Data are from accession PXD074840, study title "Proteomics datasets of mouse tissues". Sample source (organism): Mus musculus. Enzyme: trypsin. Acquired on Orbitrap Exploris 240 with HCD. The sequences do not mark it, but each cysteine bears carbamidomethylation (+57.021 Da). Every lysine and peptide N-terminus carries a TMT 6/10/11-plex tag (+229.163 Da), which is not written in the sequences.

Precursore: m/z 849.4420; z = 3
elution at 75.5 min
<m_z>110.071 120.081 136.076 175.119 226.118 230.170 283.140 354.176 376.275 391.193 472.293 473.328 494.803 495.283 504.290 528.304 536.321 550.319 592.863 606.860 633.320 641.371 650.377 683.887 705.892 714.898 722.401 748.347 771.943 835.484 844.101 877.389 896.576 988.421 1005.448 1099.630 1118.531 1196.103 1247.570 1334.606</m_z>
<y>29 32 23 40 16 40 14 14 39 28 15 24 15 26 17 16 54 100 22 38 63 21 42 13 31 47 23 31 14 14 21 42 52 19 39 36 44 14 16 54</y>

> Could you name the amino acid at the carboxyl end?
R, that is, arginine.

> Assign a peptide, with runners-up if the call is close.
  IRELETQISELQEDLESER [99%]

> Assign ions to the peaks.
175.119 (y1) | 391.193 (y3) | 633.320 (y5) | 748.347 (y6) | 877.389 (y7) | 1005.448 (y8) | 1118.531 (y9) | 1247.570 (y10) | 1334.606 (y11) | 1099.630 (b7) | 550.319 (b7++) | 606.860 (b8++) | 650.377 (b9++) | 714.898 (b10++) | 988.421 (y8-NH3) | 641.371 (b9-H2O++) | 705.892 (b10-H2O++) | 230.170 (whole tag)

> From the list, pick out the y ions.
y1, y3, y5, y6, y7, y8, y9, y10 and y11.

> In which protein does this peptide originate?
Myosin-9 (Myh9, Q8VDD5), residues 1106 to 1124.

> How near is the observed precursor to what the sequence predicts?
From the calculated m/z, 849.4431, an error of -1.3 ppm follows.

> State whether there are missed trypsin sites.
Yes; the enzyme missed 1, after R2.